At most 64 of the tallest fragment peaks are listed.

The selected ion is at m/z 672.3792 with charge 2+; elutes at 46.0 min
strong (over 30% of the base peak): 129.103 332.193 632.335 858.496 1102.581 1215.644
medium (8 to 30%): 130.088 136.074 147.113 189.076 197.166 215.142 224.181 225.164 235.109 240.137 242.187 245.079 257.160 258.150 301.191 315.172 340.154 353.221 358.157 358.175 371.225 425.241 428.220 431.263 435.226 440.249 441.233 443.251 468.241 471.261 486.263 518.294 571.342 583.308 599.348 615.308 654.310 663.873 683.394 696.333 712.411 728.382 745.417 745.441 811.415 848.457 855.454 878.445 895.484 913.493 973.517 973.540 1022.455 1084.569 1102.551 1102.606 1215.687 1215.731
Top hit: KLEDLLNSVGQK (confidence 0.99)
Modified residues: none
Elemental formula: C58H102N16O20
Precursor mass error: -1.3 ppm
Bond coverage: 10 of 11
Protein match: Cytoplasmic dynein 2 heavy chain 1 (Dync2h1, Q45VK7)
Location: 3128-3139
Taxon: Mus musculus
Neutral mass: 1342.744 Da
Order taken from the database: G10-Q11
Identified fragments: y(1)-H2O at 129.103; y(1)-NH3 at 130.088; y(1) at 147.113; b(2)-NH3 at 225.164; b(2) at 242.187; y(2)-H2O at 257.160; y(3)-NH3 at 315.172; y(3) at 332.193; b(3)-H2O at 353.221; b(3) at 371.225; y(4) at 431.263; b(4)-H2O at 468.241; b(4) at 486.263; y(5) at 518.294; a(5) at 571.342; b(5) at 599.348; y(6)-NH3 at 615.308; y(6) at 632.335; parent-NH3(2+) at 663.873; b(6) at 712.411; y(7)-NH3 at 728.382; y(7) at 745.417; y(8) at 858.496; b(8)-H2O at 895.484; b(8) at 913.493; y(9) at 973.540; y(10)-H2O at 1084.569; y(10) at 1102.581; y(11) at 1215.644

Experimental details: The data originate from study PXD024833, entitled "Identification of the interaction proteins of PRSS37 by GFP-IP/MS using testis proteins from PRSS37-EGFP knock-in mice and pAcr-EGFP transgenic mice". organism=Mus musculus. Conditions of this sample: material: testis; genotype: PRSS37-EGFP knock-in heterozygous; extract: anti-GFP immunoprecipitation. Proteins were cut into peptides with trypsin. Measurements were performed with TripleTOF 5600 as the instrument.